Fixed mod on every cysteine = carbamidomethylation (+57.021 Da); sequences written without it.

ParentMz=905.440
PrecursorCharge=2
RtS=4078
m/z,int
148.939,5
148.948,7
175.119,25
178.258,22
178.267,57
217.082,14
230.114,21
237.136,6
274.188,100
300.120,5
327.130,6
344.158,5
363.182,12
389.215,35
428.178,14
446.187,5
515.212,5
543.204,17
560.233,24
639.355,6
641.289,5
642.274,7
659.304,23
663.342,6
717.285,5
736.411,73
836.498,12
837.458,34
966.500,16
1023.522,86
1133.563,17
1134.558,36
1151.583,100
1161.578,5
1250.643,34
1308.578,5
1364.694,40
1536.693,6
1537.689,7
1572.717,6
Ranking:
1) TDTQNVQGETPHIDVR (0.99)
Modifications: none | Monoisotopic mass: 1808.8653 Da | Explained intensity: 83% | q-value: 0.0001 | Protein: Hypothetical conserved protein (RHE_PF00520, Q2JYC7) | Residues: 2-17 | Organism: Rhizobium etli | Order not fixed by the main ion series: T1-D2, T3-Q4
Matched peaks:
274.188,y2
1151.583,y10
1023.522,y9
736.411,y6
1364.694,y12
1134.558,y10-17
389.215,y3
837.458,y7
1250.643,y11
175.119,y1
560.233,b5
659.304,b6
230.114,int. TQ
543.204,b5-17
1133.563,y10-18
966.500,y8
217.082,b2
428.178,b4-18
642.274,b6-17
1537.689,b14 13C
1536.693,b14
639.355,y5
446.187,b4
641.289,b6-18
300.120,b3-18
344.158,int. TQN
1308.578,b12

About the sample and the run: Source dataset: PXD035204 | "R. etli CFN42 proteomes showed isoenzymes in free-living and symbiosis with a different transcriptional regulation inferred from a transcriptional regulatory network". The sample derives from Rhizobium etli CFN 42. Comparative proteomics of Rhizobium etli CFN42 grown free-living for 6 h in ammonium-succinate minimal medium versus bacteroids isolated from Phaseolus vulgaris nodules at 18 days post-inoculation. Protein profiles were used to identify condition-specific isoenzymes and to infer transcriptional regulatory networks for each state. Sample conditions: strain: CFN42; material: free-living cells; setting: free-living culture; time: 6 h growth; medium: minimal medium with ammonium chloride and succinate. The protease used was trypsin. Spectra were acquired by HCD fragmentation; the instrument was LTQ.